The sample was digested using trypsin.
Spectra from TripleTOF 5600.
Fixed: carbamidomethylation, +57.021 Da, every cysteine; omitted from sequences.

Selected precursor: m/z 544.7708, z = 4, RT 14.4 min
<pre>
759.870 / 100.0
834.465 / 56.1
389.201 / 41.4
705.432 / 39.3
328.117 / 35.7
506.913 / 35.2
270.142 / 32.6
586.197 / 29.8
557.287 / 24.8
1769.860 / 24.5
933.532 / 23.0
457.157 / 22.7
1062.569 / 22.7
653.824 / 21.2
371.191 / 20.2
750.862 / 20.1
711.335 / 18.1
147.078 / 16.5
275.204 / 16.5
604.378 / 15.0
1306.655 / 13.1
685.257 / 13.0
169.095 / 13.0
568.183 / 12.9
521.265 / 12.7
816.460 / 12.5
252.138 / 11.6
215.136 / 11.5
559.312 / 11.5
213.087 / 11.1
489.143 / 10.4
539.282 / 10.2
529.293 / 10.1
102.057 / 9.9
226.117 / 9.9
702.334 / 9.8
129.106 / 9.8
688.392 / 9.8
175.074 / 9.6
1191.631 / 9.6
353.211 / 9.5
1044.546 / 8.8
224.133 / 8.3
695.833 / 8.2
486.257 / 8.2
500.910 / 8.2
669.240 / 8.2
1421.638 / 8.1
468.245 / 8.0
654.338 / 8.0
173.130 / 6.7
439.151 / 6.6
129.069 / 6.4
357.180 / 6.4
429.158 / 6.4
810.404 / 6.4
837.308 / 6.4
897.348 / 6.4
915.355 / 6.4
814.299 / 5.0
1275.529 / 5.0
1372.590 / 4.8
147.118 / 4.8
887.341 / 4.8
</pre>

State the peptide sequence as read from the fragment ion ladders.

For the precursor at m/z 544.7708 in charge state 4+, the neutral mass is 2175.054 Da.

Series: y; read from: C-terminus; start: water plus a proton (19.018):
y2 275.204: +256.186 = a gap consistent with K + K
y? 604.378: +329.174 = a stretch of undetermined residues
y? 705.432: +101.054 = T
y? 834.465: +129.033 = E
y? 933.532: +99.067 = V
y? 1062.569: +129.037 = E
y? 1191.631: +129.062 = E
y? 1306.655: +115.024 = D
MH+ exceeds the last y ion by 869.41, corresponding to a stretch of undetermined residues

Take a proton (1.007) as the start and read the b series from the N-terminus:
b2 175.074: +174.067 = a gap consistent with S + S
b4 389.201: +214.127 = maybe L/I + T; order not shown
b5 486.257: +97.056 = P
b6 557.287: +71.030 = A

Across the two ladders, b 557.287 to the complement of y 1306.655: 313.13 = a stretch of undetermined residues

Partial sequence: (174.067 Da)(214.127 Da)PA(313.13 Da)DEEVET(329.174 Da)(256.186 Da).

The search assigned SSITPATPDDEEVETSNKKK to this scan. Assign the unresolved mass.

174.067: SS, 174.064 by calculation
214.127: IT, 214.132 by calculation
313.13: TPD, 313.127 by calculation
329.174: SNK, 329.170 by calculation
256.186: KK, 256.190 by calculation
Whole peptide: calculated 2175.054 Da, measured 2175.054.

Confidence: 99%
Fragment assignments: [(147.078, "a2"), (169.095, "PA internal"), (175.074, "b2"), (213.087, "PD internal"), (270.142, "b3-H2O"), (275.204, "y2"), (353.211, "y6(2+)"), (371.191, "b4-H2O"), (389.201, "b4"), (429.158, "TPDD internal"), (457.157, "PDDE internal"), (468.245, "b5-H2O"), (486.257, "b5"), (489.143, "DDEE internal"), (506.913, "y13(3+)"), (529.293, "a6"), (539.282, "b6-H2O"), (557.287, "b6"), (586.197, "PDDEE internal"), (604.378, "y5"), (653.824, "y11(2+)"), (688.392, "y6-NH3"), (702.334, "y12-H2O(2+)"), (705.432, "y6"), (711.335, "y12(2+)"), (750.862, "y13-H2O(2+)"), (759.870, "y13(2+)"), (810.404, "y14(2+)"), (816.460, "y7-H2O"), (834.465, "y7"), (933.532, "y8"), (1062.569, "y9"), (1191.631, "y10"), (1306.655, "y11"), (1769.860, "y16-H2O")]